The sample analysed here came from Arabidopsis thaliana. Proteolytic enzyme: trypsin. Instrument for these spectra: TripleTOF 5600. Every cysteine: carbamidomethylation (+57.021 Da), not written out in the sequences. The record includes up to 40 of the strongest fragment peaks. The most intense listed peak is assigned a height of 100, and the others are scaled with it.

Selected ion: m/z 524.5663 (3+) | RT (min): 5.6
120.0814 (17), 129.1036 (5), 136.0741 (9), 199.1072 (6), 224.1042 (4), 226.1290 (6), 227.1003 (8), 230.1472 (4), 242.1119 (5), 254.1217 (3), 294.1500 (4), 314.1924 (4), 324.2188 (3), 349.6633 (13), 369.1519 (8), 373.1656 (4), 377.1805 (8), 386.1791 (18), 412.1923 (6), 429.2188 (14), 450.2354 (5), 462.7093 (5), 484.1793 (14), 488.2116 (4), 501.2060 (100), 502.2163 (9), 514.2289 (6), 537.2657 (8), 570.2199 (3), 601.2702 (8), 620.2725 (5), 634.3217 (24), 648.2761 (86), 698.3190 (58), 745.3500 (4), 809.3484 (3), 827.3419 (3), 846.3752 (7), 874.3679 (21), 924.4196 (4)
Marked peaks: 294.1500 [y2 +M[Oxidation]K]; 514.2289 [y4 +GY]; 601.2702 [y5 +S]; 698.3190 [y6 +P]; 349.6633 [y6^2]; 924.4196 [y8 +PE]; 462.7093 [y8^2]; 386.1791 [b3 +RND]; 501.2060 [b4 +D]; 648.2761 [b5 +F]; 373.1656 [b6^2 +P]; 874.3679 [b7 +E]; 129.1036 [y1-18]; 450.2354 [y4-64]; 537.2657 [y5-64]; 634.3217 [y6-64]; 809.3484 [y7-18]; 254.1217 [b2-17]; 369.1519 [b3-17]; 484.1793 [b4-17]; 846.3752 [a7]; 224.1042 [int(PSG-18)]; 242.1119 [int(PSG)]; 120.0814 [F immonium]; 136.0741 [Y immonium]
Sequence: RNDDFPEPSGYM[Oxidation]K [confident]
Mods: oxidation on M12; Chemical formula: C67H98N18O24S; Theoretical neutral mass: 1570.6722 Da; Share of listed intensity explained: 83%; Bonds covered: 8 of 12; Observed mass: 1570.677 Da; Stretches of unproven order: R1-D3, G10-Y11, M12-K13